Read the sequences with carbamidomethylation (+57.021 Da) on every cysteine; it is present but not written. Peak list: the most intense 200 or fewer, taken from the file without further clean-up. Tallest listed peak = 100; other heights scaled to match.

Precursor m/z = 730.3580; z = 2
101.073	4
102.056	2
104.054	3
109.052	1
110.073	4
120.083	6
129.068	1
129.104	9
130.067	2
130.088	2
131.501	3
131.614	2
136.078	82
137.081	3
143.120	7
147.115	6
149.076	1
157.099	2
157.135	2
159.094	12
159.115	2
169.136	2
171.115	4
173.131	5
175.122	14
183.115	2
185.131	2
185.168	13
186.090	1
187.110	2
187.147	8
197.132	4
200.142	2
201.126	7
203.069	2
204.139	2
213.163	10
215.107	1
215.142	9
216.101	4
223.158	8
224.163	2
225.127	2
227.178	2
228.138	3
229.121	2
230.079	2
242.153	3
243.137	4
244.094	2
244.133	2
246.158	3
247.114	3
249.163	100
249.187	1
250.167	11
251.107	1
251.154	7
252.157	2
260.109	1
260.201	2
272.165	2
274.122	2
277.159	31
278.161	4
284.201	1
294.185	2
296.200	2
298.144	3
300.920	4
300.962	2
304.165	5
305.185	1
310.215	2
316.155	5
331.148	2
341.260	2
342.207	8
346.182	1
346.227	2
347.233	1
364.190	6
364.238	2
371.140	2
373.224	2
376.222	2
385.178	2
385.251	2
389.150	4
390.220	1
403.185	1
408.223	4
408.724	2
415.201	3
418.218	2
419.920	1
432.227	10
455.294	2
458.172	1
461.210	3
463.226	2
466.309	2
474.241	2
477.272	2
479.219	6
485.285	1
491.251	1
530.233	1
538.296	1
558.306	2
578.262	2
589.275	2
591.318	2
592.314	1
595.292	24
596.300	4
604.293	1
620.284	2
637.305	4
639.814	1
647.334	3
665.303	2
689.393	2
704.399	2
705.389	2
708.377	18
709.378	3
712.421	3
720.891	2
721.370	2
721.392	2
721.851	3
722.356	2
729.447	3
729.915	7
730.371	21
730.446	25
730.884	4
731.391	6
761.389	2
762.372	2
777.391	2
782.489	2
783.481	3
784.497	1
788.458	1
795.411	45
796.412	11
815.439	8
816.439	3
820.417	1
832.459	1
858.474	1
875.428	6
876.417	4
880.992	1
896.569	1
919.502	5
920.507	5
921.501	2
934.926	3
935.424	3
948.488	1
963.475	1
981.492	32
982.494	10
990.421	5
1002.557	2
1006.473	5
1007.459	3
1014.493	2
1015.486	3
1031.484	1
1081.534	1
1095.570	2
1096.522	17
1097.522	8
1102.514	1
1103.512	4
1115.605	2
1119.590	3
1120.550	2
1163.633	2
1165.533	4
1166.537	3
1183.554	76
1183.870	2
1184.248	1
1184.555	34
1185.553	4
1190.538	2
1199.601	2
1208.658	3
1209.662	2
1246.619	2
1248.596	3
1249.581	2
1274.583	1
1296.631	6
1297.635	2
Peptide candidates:
  YLSDWSLYQER | 0.99
PTMs: none
Formula: C67H94N16O21
Precursor mass error: +16.1 ppm
Intensity explained: 59%
Backbone bonds with an ion: 10 of 10
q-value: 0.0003
Residues whose order the peaks leave open: none
Fragment assignments: 175.122 -> y1, 304.165 -> y2, 432.227 -> y3, 595.292 -> y4, 708.377 -> y5, 795.411 -> y6, 981.492 -> y7, 491.251 -> y7²⁺, 1096.522 -> y8, 1183.554 -> y9, 1296.631 -> y10, 277.159 -> b2, 364.190 -> b3, 479.219 -> b4, 665.303 -> b5, 415.201 -> y3-NH3, 578.262 -> y4-NH3, 963.475 -> y7-H2O, 1165.533 -> y9-H2O, 639.814 -> y10-H2O²⁺, 346.182 -> b3-H2O, 461.210 -> b4-H2O, 249.163 -> a2, 637.305 -> a5, 173.131 -> LS-CO internal, 183.115 -> LS-H2O internal, 201.126 -> LS internal, 203.069 -> SD internal, 274.122 -> WS internal, 298.144 -> LSD-H2O internal, 316.155 -> LSD internal, 371.140 -> SDW-H2O internal, 389.150 -> SDW internal, 101.073 -> Q immonium, 102.056 -> E immonium, 136.078 -> Y immonium, 159.094 -> W immonium, 137.081 -> Y immonium 13C, 250.167 -> a2 13C, 278.161 -> b2 13C, 596.300 -> y4 13C, 709.378 -> y5 13C, 796.412 -> y6 13C, 982.494 -> y7 13C, 1097.522 -> y8 13C, 1166.537 -> y9-H2O 13C, 1184.555 -> y9 13C, 1185.553 -> y9 13C2, 1297.635 -> y10 13C
Likely co-fragmented peptide: KLVVGVDALQSGVSQLNTGATK, 3+, precursor 729.09. Ions: 147.115 -> y1, 341.260 -> b3, 376.222 -> y4, 477.272 -> y5, 591.318 -> y6, 704.399 -> y7, 782.489 -> b8, 832.459 -> y8, 919.502 -> y9

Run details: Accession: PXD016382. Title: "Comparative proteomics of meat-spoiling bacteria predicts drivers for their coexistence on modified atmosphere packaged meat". Cleavage enzyme: trypsin. The fragmentation method was HCD, and the measurements were made on Q Exactive HF-X.